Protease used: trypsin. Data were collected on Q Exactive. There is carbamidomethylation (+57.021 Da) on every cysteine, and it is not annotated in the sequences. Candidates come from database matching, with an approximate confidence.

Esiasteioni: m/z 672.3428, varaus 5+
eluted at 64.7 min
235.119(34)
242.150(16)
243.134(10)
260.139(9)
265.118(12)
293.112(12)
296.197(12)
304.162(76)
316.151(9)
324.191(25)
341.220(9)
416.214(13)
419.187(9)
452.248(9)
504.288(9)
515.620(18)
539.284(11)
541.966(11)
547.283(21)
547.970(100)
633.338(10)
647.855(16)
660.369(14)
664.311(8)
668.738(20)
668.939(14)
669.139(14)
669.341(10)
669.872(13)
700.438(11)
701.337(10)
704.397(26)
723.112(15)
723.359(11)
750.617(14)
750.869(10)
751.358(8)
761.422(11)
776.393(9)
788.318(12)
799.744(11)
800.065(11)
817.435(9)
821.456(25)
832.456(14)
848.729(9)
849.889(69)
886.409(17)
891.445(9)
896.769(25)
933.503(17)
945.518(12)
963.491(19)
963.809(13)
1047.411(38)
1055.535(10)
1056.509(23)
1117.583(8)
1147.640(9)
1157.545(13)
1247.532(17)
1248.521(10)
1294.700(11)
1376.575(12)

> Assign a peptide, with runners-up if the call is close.
QLVESIGSDYSEHRDPHLFTLTATLKDER
Reliability: 0.99

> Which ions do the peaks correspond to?
304.162 is y2+ | 419.187 is y3+ | 547.283 is y4+ | 660.369 is y5+ | 761.422 is y6+ | 832.456 is y7+ | 933.503 is y8+ | 1147.640 is y10+ | 1294.700 is y11+ | 647.855 is y11++ | 704.397 is y12++ | 515.620 is y13+++ | 821.456 is y14++ | 547.970 is y14+++ | 896.769 is y23+++ | 963.491 is y25+++ | 242.150 is b2+ | 341.220 is b3+ | 324.191 is b3-NH3+ | 452.248 is b4-H2O+ | 539.284 is b5-H2O+ | 849.889 is b15-H2O++ | 668.738 is prec-H2O^5 | 668.939 is prec-NH3^5 | 235.119 is int. PH | 316.151 is int. VES | 669.139 is prec-NH3^5 M+1 | 669.341 is prec-NH3^5 M+2

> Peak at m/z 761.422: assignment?
m/z 761.422 corresponds to y6+, i.e. the last 6 residues (TLKDER), charge 1+.